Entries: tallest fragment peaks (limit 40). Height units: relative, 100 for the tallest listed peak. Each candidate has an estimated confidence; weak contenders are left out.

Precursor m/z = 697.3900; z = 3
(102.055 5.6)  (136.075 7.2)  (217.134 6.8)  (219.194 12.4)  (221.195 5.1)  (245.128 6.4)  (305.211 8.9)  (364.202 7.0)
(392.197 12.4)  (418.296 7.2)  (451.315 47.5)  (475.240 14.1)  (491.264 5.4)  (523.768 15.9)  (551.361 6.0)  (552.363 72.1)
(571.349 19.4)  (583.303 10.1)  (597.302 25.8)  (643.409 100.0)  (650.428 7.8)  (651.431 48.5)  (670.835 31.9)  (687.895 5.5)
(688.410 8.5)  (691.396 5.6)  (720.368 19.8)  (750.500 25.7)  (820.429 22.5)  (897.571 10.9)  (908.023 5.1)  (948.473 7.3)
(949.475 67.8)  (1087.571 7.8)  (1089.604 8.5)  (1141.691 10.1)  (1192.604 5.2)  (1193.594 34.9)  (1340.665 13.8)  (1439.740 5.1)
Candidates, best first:
#1 [iTRAQ8plex]-SAEEVEPFFVVTK[iTRAQ8plex], probability 99%
Mods: an iTRAQ 8-plex tag on the N-terminus and an iTRAQ 8-plex tag on K13; Formula: C83[13C]14H152N20[15N]2O28; Bonds covered: 7 of 12; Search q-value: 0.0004; Source protein: TPPC8 first Ig-like domain-containing protein (PTTT1_LOCUS30592, A0A8J9SA05); Position in protein: 1187-1199
Interpreted peaks:
(102.055 5.6) [imm. E]  (136.075 7.2) [none]  (217.134 6.8) [int. PF-CO]  (219.194 12.4) [none]  (221.195 5.1) [none]  (245.128 6.4) [int. PF]  (305.211 8.9) [whole tag]  (364.202 7.0) [none]
(392.197 12.4) [int. PFF]  (418.296 7.2) [none]  (451.315 47.5) [y1]  (475.240 14.1) [none]  (491.264 5.4) [int. PFFV]  (523.768 15.9) [none]  (551.361 6.0) [none]  (552.363 72.1) [y2]
(571.349 19.4) [y7²⁺]  (583.303 10.1) [none]  (597.302 25.8) [none]  (643.409 100.0) [none]  (650.428 7.8) [none]  (651.431 48.5) [y3]  (670.835 31.9) [none]  (687.895 5.5) [none]
(688.410 8.5) [none]  (691.396 5.6) [precursor-H2O³⁺]  (720.368 19.8) [none]  (750.500 25.7) [y4]  (820.429 22.5) [b5]  (897.571 10.9) [y5]  (908.023 5.1) [none]  (948.473 7.3) [none]
(949.475 67.8) [b6]  (1087.571 7.8) [none]  (1089.604 8.5) [none]  (1141.691 10.1) [y7]  (1192.604 5.2) [none]  (1193.594 34.9) [b8]  (1340.665 13.8) [b9]  (1439.740 5.1) [b10]

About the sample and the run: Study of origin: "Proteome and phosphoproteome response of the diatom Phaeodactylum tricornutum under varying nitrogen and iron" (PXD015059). This sample is of Phaeodactylum tricornutum origin. Sample conditions: material: cells. Peptides were generated by digestion with trypsin. Measurements were performed with LTQ Orbitrap Velos as the instrument.